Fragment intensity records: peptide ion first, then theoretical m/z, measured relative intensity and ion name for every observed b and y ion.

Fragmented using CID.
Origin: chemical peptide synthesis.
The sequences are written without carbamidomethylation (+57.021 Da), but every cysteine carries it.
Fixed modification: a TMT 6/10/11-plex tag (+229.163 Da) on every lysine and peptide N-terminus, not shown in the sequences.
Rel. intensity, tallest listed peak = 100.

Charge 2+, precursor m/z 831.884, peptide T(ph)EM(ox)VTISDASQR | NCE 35
MZ = 1488.649 rel = 6 label = b11, MZ = 1360.590 rel = 7 label = b10, MZ = 1273.558 rel = 4 label = b9, MZ = 1252.584 rel = 28 label = y11, MZ = 1202.521 rel = 49 label = b8
MZ = 1123.541 rel = 17 label = y10, MZ = 1087.494 rel = 2 label = b7, MZ = 1000.462 rel = 7 label = b6, MZ = 976.506 rel = 17 label = y9, MZ = 887.378 rel = 4 label = b5
MZ = 877.437 rel = 40 label = y8, MZ = 786.331 rel = 26 label = b4, MZ = 776.390 rel = 23 label = y7, MZ = 687.262 rel = 11 label = b3, MZ = 663.306 rel = 31 label = y6
MZ = 626.796 rel = 2 label = y11(2+), MZ = 576.274 rel = 8 label = y5, MZ = 540.227 rel = 14 label = b2, MZ = 488.757 rel = 2 label = y9(2+), MZ = 461.247 rel = 100 label = y4
MZ = 411.184 rel = 15 label = b1, MZ = 390.210 rel = 5 label = y3, MZ = 388.698 rel = 2 label = y7(2+), MZ = 332.156 rel = 1 label = y6(2+), MZ = 303.178 rel = 3 label = y2

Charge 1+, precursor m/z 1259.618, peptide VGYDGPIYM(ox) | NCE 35
MZ = 1094.572 rel = 47 label = b8, MZ = 931.509 rel = 24 label = b7, MZ = 818.425 rel = 2 label = b6, MZ = 721.372 rel = 6 label = b5, MZ = 664.350 rel = 100 label = b4
MZ = 596.275 rel = 1 label = y5, MZ = 549.323 rel = 5 label = b3, MZ = 386.260 rel = 1 label = b2

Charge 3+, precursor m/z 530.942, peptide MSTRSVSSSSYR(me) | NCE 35
MZ = 1239.620 rel = 3 label = b10, MZ = 886.427 rel = 33 label = y8, MZ = 799.394 rel = 18 label = y7, MZ = 705.392 rel = 77 label = b4, MZ = 701.845 rel = 100 label = b11(2+)
MZ = 700.326 rel = 86 label = y6, MZ = 620.314 rel = 91 label = b10(2+), MZ = 615.807 rel = 25 label = y11(2+), MZ = 613.294 rel = 39 label = y5, MZ = 576.798 rel = 18 label = b9(2+)
MZ = 572.291 rel = 8 label = y10(2+), MZ = 549.290 rel = 18 label = b3, MZ = 533.282 rel = 1 label = b8(2+), MZ = 526.262 rel = 64 label = y4, MZ = 521.767 rel = 81 label = y9(2+)
MZ = 489.766 rel = 15 label = b7(2+), MZ = 448.243 rel = 20 label = b2, MZ = 446.250 rel = 10 label = b6(2+), MZ = 443.717 rel = 3 label = y8(2+), MZ = 439.230 rel = 15 label = y3
MZ = 400.201 rel = 4 label = y7(2+), MZ = 396.715 rel = 19 label = b5(2+), MZ = 361.211 rel = 19 label = b1, MZ = 353.199 rel = 66 label = b4(2+), MZ = 352.198 rel = 10 label = y2
MZ = 350.667 rel = 2 label = y6(2+), MZ = 307.151 rel = 1 label = y5(2+), MZ = 263.635 rel = 2 label = y4(2+), MZ = 189.135 rel = 29 label = y1, MZ = 176.603 rel = 1 label = y2(2+)

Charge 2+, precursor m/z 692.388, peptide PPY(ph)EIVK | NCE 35
MZ = 1057.553 rel = 58 label = y6, MZ = 1008.500 rel = 98 label = b6, MZ = 960.500 rel = 7 label = y5, MZ = 909.432 rel = 36 label = b5, MZ = 796.348 rel = 38 label = b4
MZ = 717.471 rel = 10 label = y4, MZ = 667.305 rel = 4 label = b3, MZ = 588.428 rel = 40 label = y3, MZ = 529.280 rel = 7 label = y6(2+), MZ = 475.344 rel = 36 label = y2
MZ = 376.276 rel = 100 label = y1, MZ = 359.239 rel = 3 label = y4(2+), MZ = 327.223 rel = 1 label = b1

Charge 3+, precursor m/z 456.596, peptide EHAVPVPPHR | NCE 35
MZ = 862.498 rel = 2 label = b6, MZ = 702.405 rel = 39 label = y6, MZ = 666.377 rel = 64 label = b4, MZ = 605.352 rel = 2 label = y5, MZ = 567.309 rel = 12 label = b3
MZ = 506.283 rel = 41 label = y4, MZ = 496.272 rel = 4 label = b2, MZ = 431.753 rel = 25 label = b6(2+), MZ = 409.231 rel = 2 label = y3, MZ = 401.240 rel = 5 label = y7(2+)
MZ = 382.219 rel = 6 label = b5(2+), MZ = 351.706 rel = 100 label = y6(2+), MZ = 333.692 rel = 52 label = b4(2+), MZ = 284.158 rel = 17 label = b3(2+), MZ = 253.645 rel = 24 label = y4(2+)
MZ = 248.639 rel = 3 label = b2(2+)

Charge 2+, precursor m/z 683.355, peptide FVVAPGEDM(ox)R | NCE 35
MZ = 1191.592 rel = 3 label = b9, MZ = 1044.556 rel = 100 label = b8, MZ = 989.472 rel = 9 label = y9, MZ = 929.529 rel = 11 label = b7, MZ = 890.404 rel = 11 label = y8
MZ = 791.335 rel = 8 label = y7, MZ = 720.298 rel = 10 label = y6, MZ = 646.413 rel = 34 label = b4, MZ = 623.245 rel = 1 label = y5, MZ = 575.375 rel = 19 label = b3
MZ = 476.307 rel = 18 label = b2, MZ = 437.181 rel = 4 label = y3, MZ = 377.239 rel = 11 label = b1, MZ = 322.154 rel = 31 label = y2

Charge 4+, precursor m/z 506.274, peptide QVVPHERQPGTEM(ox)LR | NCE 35
MZ = 819.403 rel = 1 label = y7, MZ = 733.862 rel = 100 label = y12(2+), MZ = 685.336 rel = 23 label = y11(2+), MZ = 679.381 rel = 1 label = b10(2+), MZ = 665.329 rel = 3 label = y5
MZ = 653.418 rel = 8 label = b4, MZ = 616.806 rel = 16 label = y10(2+), MZ = 602.343 rel = 3 label = b8(2+), MZ = 578.965 rel = 5 label = b13(3+), MZ = 564.281 rel = 3 label = y4
MZ = 556.366 rel = 37 label = b3, MZ = 555.623 rel = 1 label = y14(3+), MZ = 552.285 rel = 5 label = y9(2+), MZ = 538.314 rel = 3 label = b7(2+), MZ = 529.953 rel = 4 label = b12(3+)
MZ = 489.577 rel = 45 label = y12(3+), MZ = 486.939 rel = 4 label = b11(3+), MZ = 460.264 rel = 4 label = b6(2+), MZ = 457.297 rel = 55 label = b2, MZ = 453.256 rel = 5 label = b10(3+)
MZ = 435.238 rel = 3 label = y3, MZ = 410.205 rel = 1 label = y7(2+), MZ = 401.898 rel = 5 label = b8(3+), MZ = 395.742 rel = 4 label = b5(2+), MZ = 359.212 rel = 3 label = b7(3+)
MZ = 358.229 rel = 11 label = b1

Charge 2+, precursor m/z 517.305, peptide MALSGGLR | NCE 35
MZ = 859.491 rel = 61 label = b7, MZ = 746.407 rel = 100 label = b6, MZ = 689.385 rel = 16 label = b5, MZ = 673.399 rel = 64 label = y7, MZ = 632.364 rel = 20 label = b4
MZ = 602.362 rel = 23 label = y6, MZ = 545.332 rel = 30 label = b3, MZ = 489.278 rel = 38 label = y5, MZ = 432.248 rel = 27 label = b2, MZ = 402.246 rel = 9 label = y4
MZ = 361.211 rel = 27 label = b1, MZ = 345.224 rel = 11 label = y3, MZ = 301.685 rel = 2 label = y6(2+), MZ = 288.203 rel = 3 label = y2, MZ = 245.143 rel = 1 label = y5(2+)
MZ = 175.119 rel = 27 label = y1

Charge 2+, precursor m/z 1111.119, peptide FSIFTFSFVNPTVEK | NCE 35
MZ = 1845.962 rel = 28 label = b14, MZ = 1845.000 rel = 19 label = y14, MZ = 1757.968 rel = 11 label = y13, MZ = 1716.920 rel = 6 label = b13, MZ = 1644.883 rel = 38 label = y12
MZ = 1617.851 rel = 4 label = b12, MZ = 1497.815 rel = 36 label = y11, MZ = 1419.751 rel = 64 label = b10, MZ = 1396.767 rel = 36 label = y10, MZ = 1305.708 rel = 62 label = b9
MZ = 1249.699 rel = 62 label = y9, MZ = 1206.640 rel = 23 label = b8, MZ = 1162.667 rel = 30 label = y8, MZ = 1059.571 rel = 36 label = b7, MZ = 1015.599 rel = 57 label = y7
MZ = 972.539 rel = 36 label = b6, MZ = 916.530 rel = 83 label = y6, MZ = 879.487 rel = 23 label = y13(2+), MZ = 825.471 rel = 47 label = b5, MZ = 802.487 rel = 100 label = y5
MZ = 724.423 rel = 43 label = b4, MZ = 705.434 rel = 13 label = y4, MZ = 698.887 rel = 4 label = y10(2+), MZ = 604.387 rel = 15 label = y3, MZ = 577.355 rel = 38 label = b3
MZ = 505.318 rel = 38 label = y2, MZ = 464.271 rel = 45 label = b2, MZ = 377.239 rel = 32 label = b1, MZ = 376.276 rel = 70 label = y1